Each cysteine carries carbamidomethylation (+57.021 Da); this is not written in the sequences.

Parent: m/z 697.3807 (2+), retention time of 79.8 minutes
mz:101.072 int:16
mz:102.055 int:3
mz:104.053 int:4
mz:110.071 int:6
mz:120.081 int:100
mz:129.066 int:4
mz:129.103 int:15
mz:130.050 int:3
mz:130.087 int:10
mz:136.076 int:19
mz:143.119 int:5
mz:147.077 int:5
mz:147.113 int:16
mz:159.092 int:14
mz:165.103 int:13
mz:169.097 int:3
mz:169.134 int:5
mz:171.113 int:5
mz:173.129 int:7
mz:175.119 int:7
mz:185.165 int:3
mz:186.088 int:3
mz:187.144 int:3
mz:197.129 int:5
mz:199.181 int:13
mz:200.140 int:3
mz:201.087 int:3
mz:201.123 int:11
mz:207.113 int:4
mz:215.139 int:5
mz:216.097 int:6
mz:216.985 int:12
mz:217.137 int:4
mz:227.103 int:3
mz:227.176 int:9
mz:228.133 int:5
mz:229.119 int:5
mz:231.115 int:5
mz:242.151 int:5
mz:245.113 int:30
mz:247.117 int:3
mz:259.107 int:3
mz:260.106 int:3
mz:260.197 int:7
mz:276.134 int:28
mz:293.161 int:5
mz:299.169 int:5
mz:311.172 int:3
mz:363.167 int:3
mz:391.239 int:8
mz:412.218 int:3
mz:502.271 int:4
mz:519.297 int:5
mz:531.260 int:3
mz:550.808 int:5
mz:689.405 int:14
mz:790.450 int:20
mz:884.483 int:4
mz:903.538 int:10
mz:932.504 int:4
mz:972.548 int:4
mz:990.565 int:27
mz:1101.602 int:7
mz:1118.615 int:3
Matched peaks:
| m/z | ion |
|---|---|
| 147.113 | y1 |
| 260.197 | y2 |
| 391.239 | y3 |
| 519.297 | y4 |
| 689.405 | y6 |
| 790.450 | y7 |
| 903.538 | y8 |
| 990.565 | y9 |
| 1118.615 | y10 |
| 129.066 | b2 |
| 276.134 | b3 |
| 129.103 | y1-18 |
| 130.087 | y1-17 |
| 502.271 | y4-17 |
| 972.548 | y9-18 |
| 1101.602 | y10-17 |
| 550.808 | y10-18(2+) |
| 101.072 | a2 |
| 143.119 | GL-28 internal |
| 171.113 | GL internal |
| 173.129 | SL-28 internal |
| 187.144 | LT-28 internal |
| 197.129 | LT-18 internal |
| 201.123 | SL internal |
| 215.139 | LT internal |
| 216.097 | QS internal |
| 242.151 | LQ internal |
| 260.106 | QM internal |
| 299.169 | GLQ internal |
| 363.167 | FQS internal |
| 104.053 | immonium M |
| 120.081 | immonium F |
Possible peptides: {"GAFQSLTGLQMLK": "firm, 99%"}
Modifications: none | Calculated monoisotopic mass: 1392.7435 Da | Error: +2.4 ppm | Share of listed intensity explained: 64% | Cleavages seen: 10 of 12 | Organism: Mus musculus | Observed mass: 1392.747 Da

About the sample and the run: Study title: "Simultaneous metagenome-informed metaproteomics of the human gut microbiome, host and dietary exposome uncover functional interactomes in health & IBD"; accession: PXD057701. The study's record names Homo sapiens and Mus musculus. The proteins were cleaved with trypsin. Fragmented by HCD.